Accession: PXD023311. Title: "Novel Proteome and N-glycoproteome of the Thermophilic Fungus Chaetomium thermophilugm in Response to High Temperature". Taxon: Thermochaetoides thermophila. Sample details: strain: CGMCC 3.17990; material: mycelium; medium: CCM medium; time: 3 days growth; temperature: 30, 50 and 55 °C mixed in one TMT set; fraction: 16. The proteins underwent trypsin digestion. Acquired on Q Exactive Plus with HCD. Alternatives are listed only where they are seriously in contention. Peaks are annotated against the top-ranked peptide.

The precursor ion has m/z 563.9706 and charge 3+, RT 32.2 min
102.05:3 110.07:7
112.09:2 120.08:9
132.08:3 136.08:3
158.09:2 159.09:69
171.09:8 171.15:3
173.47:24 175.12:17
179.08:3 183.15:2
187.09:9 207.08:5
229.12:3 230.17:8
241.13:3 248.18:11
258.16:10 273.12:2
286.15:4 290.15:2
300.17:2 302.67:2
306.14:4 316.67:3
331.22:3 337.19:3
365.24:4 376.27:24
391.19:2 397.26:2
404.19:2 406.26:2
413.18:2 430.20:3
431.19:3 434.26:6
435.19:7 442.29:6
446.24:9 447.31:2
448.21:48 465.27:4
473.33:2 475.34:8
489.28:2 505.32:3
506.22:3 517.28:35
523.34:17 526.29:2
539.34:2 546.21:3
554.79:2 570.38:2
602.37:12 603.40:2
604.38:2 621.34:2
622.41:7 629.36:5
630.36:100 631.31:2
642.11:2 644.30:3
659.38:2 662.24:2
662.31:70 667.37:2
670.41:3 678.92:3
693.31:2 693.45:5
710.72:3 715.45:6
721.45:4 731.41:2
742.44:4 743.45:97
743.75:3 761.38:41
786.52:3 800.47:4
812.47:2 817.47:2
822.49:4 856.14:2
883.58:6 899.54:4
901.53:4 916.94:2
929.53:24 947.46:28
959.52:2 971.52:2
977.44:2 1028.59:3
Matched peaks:
630.36 b4
743.45 b5
662.31 y6
159.09 imm W
448.21 y4
761.38 y7
517.28 b3
947.46 y8
929.53 b6
175.12 y1
602.37 a4
258.16 internal-WV-28
446.24 b2
230.17 cleaved tag
715.45 a5
286.15 internal-WV
901.53 a6
546.21 y5-17
644.30 y6-18
430.20 y4-18
331.22 b1
431.19 y4-17
1028.59 b7
300.17 internal-IW
273.12 y2-17
391.19 y3
290.15 y2
158.09 y1-17
489.28 a3
112.09 imm R-17
Matches:
* (+229.16)-TDALIWVVDGTDR | firm, 99%
Modifications: a TMT 6/10/11-plex tag on the N-terminus; Formula: C72[13C]4H121N18[15N]O24; Mass error: -2.2 ppm; Intensity explained: 67%; Backbone bonds with an ion: 11 of 12; Source protein: Putative ADP-ribosylation factor (CTHT_0022370, G0S432); Residues whose order the peaks leave open: V8-D9